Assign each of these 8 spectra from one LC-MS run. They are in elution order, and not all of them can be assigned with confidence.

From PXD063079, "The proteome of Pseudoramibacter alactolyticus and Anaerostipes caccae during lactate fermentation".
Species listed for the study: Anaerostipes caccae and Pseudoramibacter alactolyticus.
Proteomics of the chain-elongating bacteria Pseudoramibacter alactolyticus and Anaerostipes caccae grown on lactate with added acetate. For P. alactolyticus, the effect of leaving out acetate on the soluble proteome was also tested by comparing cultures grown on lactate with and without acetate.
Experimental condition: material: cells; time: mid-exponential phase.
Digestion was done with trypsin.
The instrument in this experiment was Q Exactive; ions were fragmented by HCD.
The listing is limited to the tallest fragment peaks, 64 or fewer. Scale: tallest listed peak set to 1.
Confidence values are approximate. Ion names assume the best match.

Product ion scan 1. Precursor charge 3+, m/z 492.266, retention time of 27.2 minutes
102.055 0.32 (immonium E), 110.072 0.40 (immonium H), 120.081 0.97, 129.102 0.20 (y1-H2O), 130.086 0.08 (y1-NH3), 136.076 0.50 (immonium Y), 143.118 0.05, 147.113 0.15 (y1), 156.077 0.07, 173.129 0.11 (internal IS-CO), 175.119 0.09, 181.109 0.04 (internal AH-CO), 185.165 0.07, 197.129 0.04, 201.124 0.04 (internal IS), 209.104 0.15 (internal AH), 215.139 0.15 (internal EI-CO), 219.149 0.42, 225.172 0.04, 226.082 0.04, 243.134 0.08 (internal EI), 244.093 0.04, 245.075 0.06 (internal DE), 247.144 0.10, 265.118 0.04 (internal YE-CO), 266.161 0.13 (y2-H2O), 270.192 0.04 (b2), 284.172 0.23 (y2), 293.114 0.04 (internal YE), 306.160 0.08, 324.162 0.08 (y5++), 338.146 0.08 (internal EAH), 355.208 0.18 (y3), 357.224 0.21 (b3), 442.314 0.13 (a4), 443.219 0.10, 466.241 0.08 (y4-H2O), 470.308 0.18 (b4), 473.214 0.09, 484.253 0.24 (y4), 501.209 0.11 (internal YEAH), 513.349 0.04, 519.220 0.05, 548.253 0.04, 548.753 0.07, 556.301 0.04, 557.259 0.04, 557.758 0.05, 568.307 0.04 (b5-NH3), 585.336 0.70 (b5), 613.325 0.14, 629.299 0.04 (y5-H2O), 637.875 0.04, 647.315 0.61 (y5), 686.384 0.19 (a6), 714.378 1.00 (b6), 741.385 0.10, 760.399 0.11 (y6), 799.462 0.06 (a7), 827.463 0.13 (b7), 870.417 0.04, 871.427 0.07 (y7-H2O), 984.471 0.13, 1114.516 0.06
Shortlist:
1. RISIDEIYEAHK picked at isotope +1 (99%)
Intensity explained: 70%
Order not fixed by the main ion series: R1-I2

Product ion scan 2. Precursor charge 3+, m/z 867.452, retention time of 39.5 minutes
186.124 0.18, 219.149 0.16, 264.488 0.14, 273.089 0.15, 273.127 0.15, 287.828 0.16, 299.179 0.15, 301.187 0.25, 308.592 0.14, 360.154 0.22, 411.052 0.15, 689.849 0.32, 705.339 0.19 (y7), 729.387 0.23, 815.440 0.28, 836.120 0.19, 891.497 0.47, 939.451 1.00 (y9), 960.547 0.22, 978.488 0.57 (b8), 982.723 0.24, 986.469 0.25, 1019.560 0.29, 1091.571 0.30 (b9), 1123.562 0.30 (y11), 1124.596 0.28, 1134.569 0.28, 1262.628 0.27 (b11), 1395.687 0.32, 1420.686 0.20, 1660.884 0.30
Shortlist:
1. REEVISTYIGNNVAIPHGIDGSEK picked at isotope +2 (90%)
Intensity explained: 32%
Order not fixed by the main ion series: R1-Y8, G10-N11, N12-V13, A14-I15, P16-H17, G18-K24

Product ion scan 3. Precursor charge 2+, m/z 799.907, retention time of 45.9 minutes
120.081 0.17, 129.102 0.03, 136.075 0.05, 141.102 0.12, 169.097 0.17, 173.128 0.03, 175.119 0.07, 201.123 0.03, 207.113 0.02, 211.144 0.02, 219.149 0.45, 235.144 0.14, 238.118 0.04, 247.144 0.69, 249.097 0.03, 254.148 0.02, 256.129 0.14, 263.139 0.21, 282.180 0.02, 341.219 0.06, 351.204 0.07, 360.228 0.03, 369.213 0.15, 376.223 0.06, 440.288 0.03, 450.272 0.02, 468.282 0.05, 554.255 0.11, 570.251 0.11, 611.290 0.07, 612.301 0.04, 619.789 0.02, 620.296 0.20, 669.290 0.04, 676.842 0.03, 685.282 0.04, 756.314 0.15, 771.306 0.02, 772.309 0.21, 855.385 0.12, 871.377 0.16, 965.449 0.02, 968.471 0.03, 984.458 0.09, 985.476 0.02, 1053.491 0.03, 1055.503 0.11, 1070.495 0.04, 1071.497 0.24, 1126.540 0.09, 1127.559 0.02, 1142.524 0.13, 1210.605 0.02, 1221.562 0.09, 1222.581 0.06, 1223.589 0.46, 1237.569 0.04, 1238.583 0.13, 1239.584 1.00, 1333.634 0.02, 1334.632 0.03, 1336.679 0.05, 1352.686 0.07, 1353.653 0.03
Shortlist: not identified

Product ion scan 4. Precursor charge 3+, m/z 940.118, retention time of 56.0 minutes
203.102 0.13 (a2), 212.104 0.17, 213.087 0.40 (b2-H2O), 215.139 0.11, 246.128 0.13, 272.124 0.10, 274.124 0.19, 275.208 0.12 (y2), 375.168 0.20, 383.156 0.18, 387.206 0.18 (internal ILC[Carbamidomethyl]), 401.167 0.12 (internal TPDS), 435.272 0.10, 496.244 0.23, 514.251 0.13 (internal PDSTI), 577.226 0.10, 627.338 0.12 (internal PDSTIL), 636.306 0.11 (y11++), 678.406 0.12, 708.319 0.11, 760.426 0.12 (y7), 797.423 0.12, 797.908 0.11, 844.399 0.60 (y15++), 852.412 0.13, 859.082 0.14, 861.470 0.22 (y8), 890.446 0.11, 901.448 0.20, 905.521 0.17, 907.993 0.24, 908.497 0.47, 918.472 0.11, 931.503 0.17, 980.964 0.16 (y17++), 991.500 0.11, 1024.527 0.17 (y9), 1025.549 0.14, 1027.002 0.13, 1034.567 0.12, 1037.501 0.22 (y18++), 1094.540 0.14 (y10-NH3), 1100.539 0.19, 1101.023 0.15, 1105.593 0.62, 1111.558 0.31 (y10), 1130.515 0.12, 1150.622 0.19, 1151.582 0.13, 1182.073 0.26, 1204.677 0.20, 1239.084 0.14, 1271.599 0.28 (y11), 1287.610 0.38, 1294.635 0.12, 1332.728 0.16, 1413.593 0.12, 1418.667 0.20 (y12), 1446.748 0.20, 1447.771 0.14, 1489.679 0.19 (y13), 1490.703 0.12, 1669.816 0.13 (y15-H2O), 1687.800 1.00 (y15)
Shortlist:
1. ETPDSTILC[Carbamidomethyl]IPTAFC[Carbamidomethyl]SYTGEALDKK picked at isotope +1 (90%)
Intensity explained: 40%
Order not fixed by the main ion series: E1-I7, C9-I10, P11-T12, G19-D23

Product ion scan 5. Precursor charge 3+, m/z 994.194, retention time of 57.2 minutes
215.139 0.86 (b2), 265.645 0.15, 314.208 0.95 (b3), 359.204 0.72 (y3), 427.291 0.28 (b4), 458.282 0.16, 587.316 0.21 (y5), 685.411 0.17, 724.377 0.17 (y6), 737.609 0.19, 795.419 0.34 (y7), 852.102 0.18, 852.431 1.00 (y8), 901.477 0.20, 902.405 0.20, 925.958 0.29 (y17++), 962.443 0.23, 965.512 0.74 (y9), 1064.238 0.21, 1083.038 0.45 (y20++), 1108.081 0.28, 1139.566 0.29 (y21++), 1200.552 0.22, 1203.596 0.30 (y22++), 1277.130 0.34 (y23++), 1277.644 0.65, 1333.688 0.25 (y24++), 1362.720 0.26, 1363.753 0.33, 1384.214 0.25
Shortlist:
1. TIVLFQIGEKPM[Oxidation]EDGLNILGAHIDSPR picked at isotope +1 (90%)
2. TIVLFQIGEKP[Oxidation]MEDGLNILGAHIDSPR picked at isotope +1 (10%)
Intensity explained: 66%
Order not fixed by the main ion series: T1-I2, G8-K10, P11-I18, I23-D24, S25-R27

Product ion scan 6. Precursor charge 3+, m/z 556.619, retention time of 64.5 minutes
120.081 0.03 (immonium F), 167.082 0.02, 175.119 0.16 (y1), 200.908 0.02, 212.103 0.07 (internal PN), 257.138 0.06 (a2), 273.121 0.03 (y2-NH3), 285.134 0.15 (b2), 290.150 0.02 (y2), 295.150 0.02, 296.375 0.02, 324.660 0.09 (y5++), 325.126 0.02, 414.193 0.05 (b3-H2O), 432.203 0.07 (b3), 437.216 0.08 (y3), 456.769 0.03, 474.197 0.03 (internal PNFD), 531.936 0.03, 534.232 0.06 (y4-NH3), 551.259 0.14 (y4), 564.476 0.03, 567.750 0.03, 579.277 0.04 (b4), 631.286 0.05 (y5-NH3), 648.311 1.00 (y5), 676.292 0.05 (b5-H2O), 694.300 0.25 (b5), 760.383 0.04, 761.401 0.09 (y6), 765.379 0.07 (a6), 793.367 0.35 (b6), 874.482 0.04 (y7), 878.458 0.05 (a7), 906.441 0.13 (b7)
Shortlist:
1. HFFFDVLIPNFDR picked at isotope +1 (99%)
Intensity explained: 93%
Order not fixed by the main ion series: H1-F2

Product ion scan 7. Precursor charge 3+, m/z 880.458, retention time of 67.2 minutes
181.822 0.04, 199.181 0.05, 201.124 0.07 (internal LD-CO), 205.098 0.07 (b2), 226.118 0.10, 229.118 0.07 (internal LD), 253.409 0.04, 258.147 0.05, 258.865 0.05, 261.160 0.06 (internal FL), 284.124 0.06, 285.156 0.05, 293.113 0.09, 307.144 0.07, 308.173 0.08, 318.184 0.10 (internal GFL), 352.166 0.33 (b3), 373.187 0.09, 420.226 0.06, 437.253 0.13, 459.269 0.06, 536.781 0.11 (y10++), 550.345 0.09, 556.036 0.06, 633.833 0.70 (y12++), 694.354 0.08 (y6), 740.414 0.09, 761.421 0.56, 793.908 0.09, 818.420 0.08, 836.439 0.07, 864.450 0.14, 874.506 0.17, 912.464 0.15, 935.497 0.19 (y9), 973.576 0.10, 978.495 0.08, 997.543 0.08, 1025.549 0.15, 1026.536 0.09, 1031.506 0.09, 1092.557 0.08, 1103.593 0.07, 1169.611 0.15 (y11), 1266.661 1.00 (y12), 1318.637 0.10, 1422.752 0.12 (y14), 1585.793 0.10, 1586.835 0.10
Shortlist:
1. FGFLLEAFQYGVPPHAGLAYGLDR picked at isotope +1 (85%)
2. none of these (15%)
Intensity explained: 46%
Order not fixed by the main ion series: F1-G2, L4-Y10, G11-V12, A16-L18, A19-R24

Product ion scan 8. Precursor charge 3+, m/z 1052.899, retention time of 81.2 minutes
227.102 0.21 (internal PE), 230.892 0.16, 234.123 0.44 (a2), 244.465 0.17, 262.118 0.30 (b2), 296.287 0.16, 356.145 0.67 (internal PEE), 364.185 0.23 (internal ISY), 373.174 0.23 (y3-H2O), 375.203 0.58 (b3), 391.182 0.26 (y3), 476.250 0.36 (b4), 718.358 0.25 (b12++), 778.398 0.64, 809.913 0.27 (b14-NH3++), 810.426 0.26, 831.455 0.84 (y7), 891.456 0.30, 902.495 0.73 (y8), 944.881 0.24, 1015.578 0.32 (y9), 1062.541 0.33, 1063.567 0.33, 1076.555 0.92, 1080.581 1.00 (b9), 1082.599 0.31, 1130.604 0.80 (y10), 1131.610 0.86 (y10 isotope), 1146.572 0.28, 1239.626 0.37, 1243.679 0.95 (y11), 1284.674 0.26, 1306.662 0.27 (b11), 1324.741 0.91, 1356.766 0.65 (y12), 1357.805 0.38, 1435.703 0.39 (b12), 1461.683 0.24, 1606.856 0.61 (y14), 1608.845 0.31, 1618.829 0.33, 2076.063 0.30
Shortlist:
1. NFLTLKDFTPEEISYLLDLAAQLKEDK picked at isotope +2 (99%)
Intensity explained: 61%
Order not fixed by the main ion series: N1-F2, L5-T9, P10-E11, S14-Y15, A21-K24, E25-K27